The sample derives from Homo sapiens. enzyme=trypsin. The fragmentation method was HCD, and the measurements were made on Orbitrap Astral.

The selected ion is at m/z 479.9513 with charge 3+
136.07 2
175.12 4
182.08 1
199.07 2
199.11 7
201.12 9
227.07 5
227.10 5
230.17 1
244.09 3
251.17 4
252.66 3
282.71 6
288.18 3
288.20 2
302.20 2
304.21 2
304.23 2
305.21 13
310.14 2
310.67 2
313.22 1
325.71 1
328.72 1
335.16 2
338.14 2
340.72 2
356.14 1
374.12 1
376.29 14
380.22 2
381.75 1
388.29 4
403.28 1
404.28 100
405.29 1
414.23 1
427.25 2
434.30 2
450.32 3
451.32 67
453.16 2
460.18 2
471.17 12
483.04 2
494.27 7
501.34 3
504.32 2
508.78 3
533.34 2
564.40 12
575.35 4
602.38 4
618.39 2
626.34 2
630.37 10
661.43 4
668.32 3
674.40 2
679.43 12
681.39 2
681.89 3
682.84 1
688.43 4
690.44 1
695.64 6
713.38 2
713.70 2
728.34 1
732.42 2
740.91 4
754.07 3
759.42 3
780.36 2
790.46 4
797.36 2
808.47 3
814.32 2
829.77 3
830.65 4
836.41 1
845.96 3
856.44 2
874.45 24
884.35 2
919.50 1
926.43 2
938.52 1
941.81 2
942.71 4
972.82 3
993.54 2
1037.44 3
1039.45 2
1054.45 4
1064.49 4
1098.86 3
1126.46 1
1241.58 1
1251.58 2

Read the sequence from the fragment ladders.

The precursor appears at m/z 479.9513 with charge 3+; its neutral mass is 1436.832 Da.

y series, reading in from the C-terminus, initial value water plus a proton (19.018):
y1 451.32: +432.30 = K(+304.21)
y2 564.40: +113.08 = L/I
y3 679.43: +115.03 = D
y4 808.47: +129.04 = E
From the last y ion to the intact peptide (MH+): 629.37 = a gap (residues unknown)

With a proton (1.007) as the starting point, the b ladder from the N-terminus reads:
b1 404.28: +403.27 = V with the terminal +304.21
b2 501.34: +97.06 = P
b3 630.37: +129.03 = E
b4 759.42: +129.05 = E
b5 874.45: +115.03 = D
MH+ minus water minus the last b ion: 545.38 = maybe K(+304.21) + L/I; order not shown

Peptide matched to the spectrum: [+304.2071]-VPEEDLK[+304.2071], computed mass 1436.837 Da. The ladders do not distinguish L from I.

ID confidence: secure, 99%
Peak annotations:
mz,ion
451.32,y1
564.40,y2
282.71,y2++
679.43,y3
808.47,y4
404.28,b1
501.34,b2
630.37,b3
759.42,b4
874.45,b5
434.30,y1-NH3
790.46,y4-H2O
919.50,y5-H2O
508.78,y6-H2O++
856.44,b5-H2O
376.29,a1
602.38,a3
199.11,int PE-CO
227.10,int PE
338.14,int PEE-H2O
356.14,int PEE
374.12,int EED
471.17,int PEED
305.21,whole tag